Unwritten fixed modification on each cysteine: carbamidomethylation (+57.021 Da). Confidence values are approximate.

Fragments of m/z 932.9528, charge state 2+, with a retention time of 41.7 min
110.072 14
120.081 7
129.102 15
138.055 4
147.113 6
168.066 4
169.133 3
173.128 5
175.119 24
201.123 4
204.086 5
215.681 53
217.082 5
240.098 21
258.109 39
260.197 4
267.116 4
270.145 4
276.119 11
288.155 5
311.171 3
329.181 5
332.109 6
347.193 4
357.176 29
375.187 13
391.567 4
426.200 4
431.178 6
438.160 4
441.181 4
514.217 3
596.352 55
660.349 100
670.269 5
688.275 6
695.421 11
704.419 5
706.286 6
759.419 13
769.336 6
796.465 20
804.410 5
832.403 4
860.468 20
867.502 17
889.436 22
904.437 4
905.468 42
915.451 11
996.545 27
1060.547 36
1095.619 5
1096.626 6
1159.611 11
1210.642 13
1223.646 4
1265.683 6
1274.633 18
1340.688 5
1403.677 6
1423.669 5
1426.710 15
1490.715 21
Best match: SSTVSEDVEATVPM[Oxidation]LQR - near certain
PTMs: oxidation on M14
Elemental formula: C76H129N21O31S
Bonds covered: 11 of 16
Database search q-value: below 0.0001
Order not shown by the fragments: S2-T3, E9-A10, P13-Q16
Peak identities: 175.119 [y1], 660.349 [y5], 759.419 [y6], 860.468 [y7], 1060.547 [y9], 1159.611 [y10], 1274.633 [y11], 1403.677 [y12], 1490.715 [y13], 889.436 [y16^2+], 276.119 [b3], 375.187 [b4], 706.286 [b7], 596.352 [y5-CH4SO], 695.421 [y6-CH4SO], 796.465 [y7-CH4SO], 867.502 [y8-CH4SO], 996.545 [y9-CH4SO], 1095.619 [y10-CH4SO], 1210.642 [y11-CH4SO], 1426.710 [y13-CH4SO], 258.109 [b3-H2O], 357.176 [b4-H2O], 688.275 [b7-H2O], 347.193 [a4], 173.128 [int. TV-CO], 201.123 [int. TV], 217.082 [int. SE], 270.145 [int. STV-H2O], 288.155 [int. STV], 332.109 [int. SED], 431.178 [int. VSED], 1096.626 [y10-CH4SO isotope]

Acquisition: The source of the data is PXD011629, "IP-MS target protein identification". Sample details: material: SDS-PAGE gel band of immunoprecipitate; treatment: immunoprecipitation with monoclonal antibody; extract: antibody pull-down, in-gel digest. Cleaved with trypsin. Fragmented by HCD.